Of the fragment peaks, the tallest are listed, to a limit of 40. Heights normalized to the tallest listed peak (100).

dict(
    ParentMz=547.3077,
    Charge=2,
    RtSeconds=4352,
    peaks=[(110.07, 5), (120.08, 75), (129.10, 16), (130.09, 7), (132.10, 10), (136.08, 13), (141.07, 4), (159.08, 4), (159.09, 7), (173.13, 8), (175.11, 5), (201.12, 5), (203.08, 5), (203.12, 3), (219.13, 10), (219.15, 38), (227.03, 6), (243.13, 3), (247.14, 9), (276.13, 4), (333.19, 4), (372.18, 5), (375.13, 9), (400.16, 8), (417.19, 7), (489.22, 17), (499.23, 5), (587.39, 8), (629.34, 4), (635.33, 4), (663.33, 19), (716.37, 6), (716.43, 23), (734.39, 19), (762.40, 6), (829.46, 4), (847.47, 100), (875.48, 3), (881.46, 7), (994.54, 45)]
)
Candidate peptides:
1. VFMERVLSL: 99%
Modified residues: none; Calculated mass: 1092.6002 Da; Precursor mass error: +0.6 ppm; Intensity explained: 71%; From protein: Endothelin-converting enzyme-like 1 (ECEL1, O95672); Organism: Homo sapiens
Assignments:
- immonium F, 120.08
- y1, 132.10
- y2-H2O, 201.12
- y2, 219.13
- a2, 219.15
- b2, 247.14
- MER internal, 417.19
- b4-H2O, 489.22
- y5, 587.39
- a5, 635.33
- b5, 663.33
- y6, 716.43
- b6, 762.40
- y7-H2O, 829.46
- y7, 847.47
- b7, 875.48
- y8, 994.54

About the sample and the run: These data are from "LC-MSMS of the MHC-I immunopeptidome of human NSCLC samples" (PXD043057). Origin (species): Homo sapiens. Experimental condition: material: lung tumor tissue; clinical group: non-small cell lung carcinoma; extract: MHC class I immunoprecipitation (W6/32), eluted peptides. No protease digestion was performed before the peptides were measured. Instrument = orbitrap.